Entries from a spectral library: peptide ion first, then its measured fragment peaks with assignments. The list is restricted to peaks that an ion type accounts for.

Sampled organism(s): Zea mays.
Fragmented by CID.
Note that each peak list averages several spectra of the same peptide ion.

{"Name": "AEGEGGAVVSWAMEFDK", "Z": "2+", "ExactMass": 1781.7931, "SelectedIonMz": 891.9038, "mz_array": [387.1441, 409.2008, 483.1766, 501.1871, 538.2424, 544.2278, 554.2121, 572.2221, 643.2955, 653.2786, 669.2816, 671.2901, 740.3173, 770.3571, 791.8530, 857.3875, 882.8866, 926.3951, 1013.4268, 1112.4937, 1211.5623, 1396.6418], "intensity_array": [27, 24, 20, 19, 31, 21, 27, 60, 25, 24, 34, 100, 52, 68, 37, 24, 29, 38, 91, 74, 35, 19], "label": ["b4", "y3", "b6-H2O", "b6", "y4", "a7", "b7-H2O", "b7", "a8", "b8-H2O", "y5", "b8", "y6", "b9", "y15++", "b10", "parent-H2O++", "y7", "y8", "y9", "y10", "y13"]}
Est. probability: 0.99